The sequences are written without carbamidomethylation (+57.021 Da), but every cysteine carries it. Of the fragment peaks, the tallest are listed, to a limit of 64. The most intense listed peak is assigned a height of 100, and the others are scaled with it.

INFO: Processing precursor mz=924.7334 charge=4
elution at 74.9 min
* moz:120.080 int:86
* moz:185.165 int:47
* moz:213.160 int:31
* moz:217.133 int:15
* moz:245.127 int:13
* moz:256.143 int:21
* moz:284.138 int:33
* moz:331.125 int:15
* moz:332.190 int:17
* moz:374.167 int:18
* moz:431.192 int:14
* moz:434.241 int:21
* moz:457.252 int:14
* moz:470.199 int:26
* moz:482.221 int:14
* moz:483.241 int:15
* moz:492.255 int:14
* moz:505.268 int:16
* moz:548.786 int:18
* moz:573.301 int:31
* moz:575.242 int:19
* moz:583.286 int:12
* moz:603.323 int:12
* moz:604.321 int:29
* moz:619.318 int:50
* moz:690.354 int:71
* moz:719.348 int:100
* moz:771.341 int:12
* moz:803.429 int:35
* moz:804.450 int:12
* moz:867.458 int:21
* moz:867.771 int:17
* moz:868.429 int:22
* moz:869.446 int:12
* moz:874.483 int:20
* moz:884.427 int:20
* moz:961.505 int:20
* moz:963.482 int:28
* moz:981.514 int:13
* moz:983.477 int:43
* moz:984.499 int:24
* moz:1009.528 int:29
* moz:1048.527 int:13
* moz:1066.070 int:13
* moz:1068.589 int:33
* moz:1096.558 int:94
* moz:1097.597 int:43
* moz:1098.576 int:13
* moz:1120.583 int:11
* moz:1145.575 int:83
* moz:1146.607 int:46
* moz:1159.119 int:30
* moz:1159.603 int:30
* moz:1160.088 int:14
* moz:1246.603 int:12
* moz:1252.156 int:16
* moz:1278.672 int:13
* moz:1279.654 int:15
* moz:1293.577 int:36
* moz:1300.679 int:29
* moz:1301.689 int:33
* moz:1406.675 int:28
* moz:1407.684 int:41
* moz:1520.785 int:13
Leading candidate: IVSDRNPSNLPWGELGIDLVIEGTGVFVDRDGAGK
Confidence: strong, 90%
Modified residues: none; Theoretical neutral mass: 3694.8955 Da; Matched intensity: 42%; Backbone bonds with an ion: 14 of 34; Neutral mass: 3694.904 Da
Explained peaks:
120.080 → immonium F
185.165 → a2
213.160 → b2
332.190 → y4
470.199 → internal PWGE
483.241 → b9-H2O^2
492.255 → b9^2
548.786 → b10^2
583.286 → internal PWGEL
603.323 → y6
690.354 → b12^2
867.458 → y25^3
868.429 → b16^2
869.446 → b8
983.477 → b9
1009.528 → y20^2
1066.070 → y21^2
1096.558 → b10
1120.583 → y11
1159.119 → y23^2
1252.156 → y24^2
1279.654 → b24-H2O^2
1300.679 → y25^2
1407.684 → y14
1520.785 → y15

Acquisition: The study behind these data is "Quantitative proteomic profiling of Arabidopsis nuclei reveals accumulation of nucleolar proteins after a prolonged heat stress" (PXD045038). The sample under study is from Arabidopsis thaliana. Recorded for this sample: strain: Col-0; material: seedling nuclei; time: 15-day-old seedlings; medium: MS medium with 1% sucrose; extract: nuclear protein extract. Digest: trypsin. Instrument = Q Exactive Plus.